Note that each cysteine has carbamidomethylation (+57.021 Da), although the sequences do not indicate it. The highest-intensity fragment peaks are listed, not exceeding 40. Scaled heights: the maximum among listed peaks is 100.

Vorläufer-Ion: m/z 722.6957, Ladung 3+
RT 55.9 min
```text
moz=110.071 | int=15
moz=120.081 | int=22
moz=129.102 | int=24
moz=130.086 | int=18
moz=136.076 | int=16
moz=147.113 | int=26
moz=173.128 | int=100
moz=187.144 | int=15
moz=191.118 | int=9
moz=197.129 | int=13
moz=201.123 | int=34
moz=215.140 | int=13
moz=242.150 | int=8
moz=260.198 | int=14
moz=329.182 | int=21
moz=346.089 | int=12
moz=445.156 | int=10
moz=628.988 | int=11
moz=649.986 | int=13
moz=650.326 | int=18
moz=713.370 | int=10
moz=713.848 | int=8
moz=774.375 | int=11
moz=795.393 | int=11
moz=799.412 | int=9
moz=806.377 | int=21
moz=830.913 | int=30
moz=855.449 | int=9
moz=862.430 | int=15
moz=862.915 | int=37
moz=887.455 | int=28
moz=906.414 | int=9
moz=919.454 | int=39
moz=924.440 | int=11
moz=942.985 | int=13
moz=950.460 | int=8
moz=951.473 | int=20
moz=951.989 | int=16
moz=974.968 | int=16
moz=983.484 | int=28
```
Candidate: SLQLLM(ox)DRVDEM(ox)SQDIIK
ID confidence: strong, 90%
Also possible: n/a
Formula: C90H156N24O33S2
Calculated monoisotopic mass: 2165.0708 Da
Share of listed intensity explained: 62%
Backbone bonds with an ion: 7 of 17
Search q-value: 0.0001
Protein: Eukaryotic translation initiation factor 3 subunit H (Eif3h, Q91WK2)
Location: 242-259
Taxon: Mus musculus
Measured neutral mass: 2165.065 Da
Peak identities: y1-H2O (129.102) | y1-NH3 (130.086) | y1 (147.113) | a2 (173.128) | y3++ (187.144) | b2 (201.123) | internal LQ (242.150) | y2 (260.198) | b3 (329.182) | y13-CH4SO++ (774.375) | y13++ (806.377) | y14-CH4SO++ (830.913) | y14++ (862.915) | y15-CH4SO++ (887.455) | y15++ (919.454) | y16-NH3++ (974.968) | y16++ (983.484)

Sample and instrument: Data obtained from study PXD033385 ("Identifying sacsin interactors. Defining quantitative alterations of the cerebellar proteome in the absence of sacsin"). The study covers Homo sapiens and Mus musculus. The sample: strain: C57BL/6; material: cerebellum; genotype: Sacs knockout; extract: whole tissue lysate (8 M urea); method: Orbitrap Exploris 480. enzyme=trypsin. The data were collected using HCD fragmentation.